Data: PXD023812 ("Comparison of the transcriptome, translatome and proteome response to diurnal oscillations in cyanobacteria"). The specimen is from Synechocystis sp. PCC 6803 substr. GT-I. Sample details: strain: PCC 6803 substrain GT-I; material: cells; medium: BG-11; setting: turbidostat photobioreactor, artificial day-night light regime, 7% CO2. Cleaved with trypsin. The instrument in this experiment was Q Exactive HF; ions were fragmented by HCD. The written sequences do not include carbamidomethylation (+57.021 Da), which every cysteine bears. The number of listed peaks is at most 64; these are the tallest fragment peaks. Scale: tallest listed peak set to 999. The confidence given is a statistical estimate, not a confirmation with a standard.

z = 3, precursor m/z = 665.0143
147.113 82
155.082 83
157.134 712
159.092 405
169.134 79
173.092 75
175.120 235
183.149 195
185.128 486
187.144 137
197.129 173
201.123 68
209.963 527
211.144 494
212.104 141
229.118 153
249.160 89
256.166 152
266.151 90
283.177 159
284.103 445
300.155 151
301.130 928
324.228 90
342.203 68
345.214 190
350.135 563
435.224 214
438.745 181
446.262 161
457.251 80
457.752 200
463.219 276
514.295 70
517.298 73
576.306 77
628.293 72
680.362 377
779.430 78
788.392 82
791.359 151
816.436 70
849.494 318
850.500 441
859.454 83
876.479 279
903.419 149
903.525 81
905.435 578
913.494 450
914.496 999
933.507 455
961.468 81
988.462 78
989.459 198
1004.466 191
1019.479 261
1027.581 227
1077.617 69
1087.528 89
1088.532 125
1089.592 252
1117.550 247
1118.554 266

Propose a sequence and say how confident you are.
AIAEGADYIGVGPVYATPTK 99%

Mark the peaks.
y1 (147.113) | a2 (157.134) | b2 (185.128) | b3 (256.166) | int TPT (300.155) | y3 (345.214) | int ADY (350.135) | int VYAT (435.224) | y8 2+ (438.745) | y4 (446.262) | int ADYI (463.219) | y5 (517.298) | b7 (628.293) | y6 (680.362) | y7 (779.430) | b8 (791.359) | y8-NH3 (859.454) | y8 (876.479) | y9 (933.507) | b10 (961.468) | y11 (1089.592) | b12 (1117.550) | b12 13C (1118.554)